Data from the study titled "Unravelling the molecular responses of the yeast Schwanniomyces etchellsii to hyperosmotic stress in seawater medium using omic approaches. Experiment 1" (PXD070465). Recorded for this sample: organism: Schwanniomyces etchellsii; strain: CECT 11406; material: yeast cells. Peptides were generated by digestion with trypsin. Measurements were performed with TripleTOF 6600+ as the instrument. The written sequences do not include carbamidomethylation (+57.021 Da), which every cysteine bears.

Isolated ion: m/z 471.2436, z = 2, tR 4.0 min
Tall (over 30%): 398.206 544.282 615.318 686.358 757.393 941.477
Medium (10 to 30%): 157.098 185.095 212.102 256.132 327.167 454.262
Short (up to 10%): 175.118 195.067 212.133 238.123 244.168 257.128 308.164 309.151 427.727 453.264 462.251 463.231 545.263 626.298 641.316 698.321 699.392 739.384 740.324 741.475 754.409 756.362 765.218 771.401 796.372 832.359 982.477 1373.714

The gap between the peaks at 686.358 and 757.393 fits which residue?
The residue mass of alanine (A) is 71.037, which matches the gap of 71.035.

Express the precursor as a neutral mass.
(m/z − 1.00728) × 2 = 940.473 Da.

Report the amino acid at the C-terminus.
Arginine (R)

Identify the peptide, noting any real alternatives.
* SPAAAPSNAR: very high

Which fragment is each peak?
157.098: a2+
175.118: y1+
185.095: b2+
256.132: b3+
308.164: y6++
309.151: b4-H2O+
327.167: b4+
398.206: b5+
427.727: y9++
544.282: y5+
615.318: y6+
686.358: y7+
739.384: y8-H2O+
757.393: y8+
941.477: parent+

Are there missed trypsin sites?
Zero missed sites.